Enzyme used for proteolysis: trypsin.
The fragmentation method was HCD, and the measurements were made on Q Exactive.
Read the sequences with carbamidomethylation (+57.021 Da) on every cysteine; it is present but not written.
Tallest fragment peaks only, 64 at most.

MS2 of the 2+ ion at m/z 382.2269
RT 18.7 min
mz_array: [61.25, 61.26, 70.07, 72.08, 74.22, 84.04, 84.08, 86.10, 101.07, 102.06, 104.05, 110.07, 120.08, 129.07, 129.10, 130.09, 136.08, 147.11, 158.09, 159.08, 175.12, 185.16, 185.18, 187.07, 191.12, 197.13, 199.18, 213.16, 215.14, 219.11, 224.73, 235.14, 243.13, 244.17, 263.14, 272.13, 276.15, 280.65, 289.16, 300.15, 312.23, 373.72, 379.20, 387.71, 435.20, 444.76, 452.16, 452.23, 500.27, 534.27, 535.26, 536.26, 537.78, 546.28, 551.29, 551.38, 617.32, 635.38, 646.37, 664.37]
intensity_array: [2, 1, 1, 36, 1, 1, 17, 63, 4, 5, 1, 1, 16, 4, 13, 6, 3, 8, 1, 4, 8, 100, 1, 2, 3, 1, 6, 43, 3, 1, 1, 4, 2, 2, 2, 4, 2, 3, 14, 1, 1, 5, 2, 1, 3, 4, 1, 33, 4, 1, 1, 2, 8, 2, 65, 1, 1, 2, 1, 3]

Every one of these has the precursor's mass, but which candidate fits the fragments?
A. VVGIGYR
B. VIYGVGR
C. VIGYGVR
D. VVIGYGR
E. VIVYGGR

VIVYGGR, candidate E. Series b and y, matched ions: 2 for A, 5 for B, 5 for C, 4 for D and 8 for E.

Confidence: almost certain, 98%
Annotation: imm. V = 72.08 | imm. L/I = 86.10 | imm. Y = 136.08 | y1-NH3 = 158.09 | y1 = 175.12 | a2 = 185.16 | b2 = 213.16 | int. VY-CO = 235.14 | int. VY = 263.14 | y3-NH3 = 272.13 | y5 2+ = 276.15 | y3 = 289.16 | b3 = 312.23 | y4-NH3 = 435.20 | y4 = 452.23 | y5-NH3 = 534.27 | y5 = 551.29 | y6 = 664.37